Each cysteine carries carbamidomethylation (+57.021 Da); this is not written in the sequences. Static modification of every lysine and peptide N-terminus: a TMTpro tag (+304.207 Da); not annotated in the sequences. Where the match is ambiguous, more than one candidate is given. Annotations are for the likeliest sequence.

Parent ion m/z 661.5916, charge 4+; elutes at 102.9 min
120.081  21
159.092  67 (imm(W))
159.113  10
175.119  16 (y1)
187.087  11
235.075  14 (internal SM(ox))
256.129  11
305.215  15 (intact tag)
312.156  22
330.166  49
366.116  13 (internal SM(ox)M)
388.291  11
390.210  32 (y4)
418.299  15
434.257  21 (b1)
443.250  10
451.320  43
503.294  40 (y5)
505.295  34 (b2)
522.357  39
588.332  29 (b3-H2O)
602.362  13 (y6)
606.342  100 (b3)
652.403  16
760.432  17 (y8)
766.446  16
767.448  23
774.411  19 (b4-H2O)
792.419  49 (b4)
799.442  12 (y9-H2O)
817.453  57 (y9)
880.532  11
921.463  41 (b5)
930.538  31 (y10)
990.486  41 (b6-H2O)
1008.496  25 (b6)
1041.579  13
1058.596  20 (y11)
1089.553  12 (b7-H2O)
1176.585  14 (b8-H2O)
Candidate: EATWESVSM(ox)MLQLGGTVIGSAR
Chance of being right: 0.55
Close rivals: EATWESVSMM(ox)LQLGGTVIGSAR (0.45)
Same sequence; the site is what is uncertain.
Species: Rattus norvegicus
Precursor neutral mass: 2642.337 Da

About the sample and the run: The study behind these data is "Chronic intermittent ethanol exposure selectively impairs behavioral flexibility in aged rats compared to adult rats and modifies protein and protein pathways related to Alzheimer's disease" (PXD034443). This one is from Rattus norvegicus. Digestion of the proteins employed trypsin. Acquisition was done on Q Exactive HF.